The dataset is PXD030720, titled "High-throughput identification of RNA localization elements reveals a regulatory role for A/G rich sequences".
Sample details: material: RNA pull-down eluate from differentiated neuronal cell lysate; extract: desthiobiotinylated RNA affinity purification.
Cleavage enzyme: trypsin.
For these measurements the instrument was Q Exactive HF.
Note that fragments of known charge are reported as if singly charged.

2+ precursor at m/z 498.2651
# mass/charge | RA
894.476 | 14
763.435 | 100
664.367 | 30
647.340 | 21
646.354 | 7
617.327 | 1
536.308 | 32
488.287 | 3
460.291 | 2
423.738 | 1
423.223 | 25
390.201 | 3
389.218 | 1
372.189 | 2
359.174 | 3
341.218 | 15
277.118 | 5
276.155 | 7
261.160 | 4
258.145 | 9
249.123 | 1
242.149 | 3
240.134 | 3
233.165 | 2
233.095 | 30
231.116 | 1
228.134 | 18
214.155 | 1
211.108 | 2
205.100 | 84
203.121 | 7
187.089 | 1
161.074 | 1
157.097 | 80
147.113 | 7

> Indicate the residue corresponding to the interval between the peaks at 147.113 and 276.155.
Peak-to-peak difference 129.042; matches glutamate (E), residue mass 129.043.

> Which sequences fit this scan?
TMVQLFEK
Probability: 0.99
Runners-up: none

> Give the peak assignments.
763.435 -> y6, 205.100 -> a2, 536.308 -> y4, 233.095 -> b2, 664.367 -> y5, 423.223 -> y3, 647.340 -> y5-NH3, 228.134 -> VQ internal, 341.218 -> VQL internal, 894.476 -> y7, 258.145 -> y2-H2O, 147.113 -> y1, 203.121 -> MV-CO internal, 646.354 -> y5-H2O, 276.155 -> y2, 277.118 -> FE internal, 261.160 -> LF internal, 359.174 -> MVQ internal, 488.287 -> VQLF internal, 390.201 -> LFE internal, 242.149 -> QL internal, 372.189 -> LFE-H2O internal, 233.165 -> LF-CO internal, 389.218 -> QLF internal, 231.116 -> MV internal, 214.155 -> QL-CO internal, 249.123 -> FE-CO internal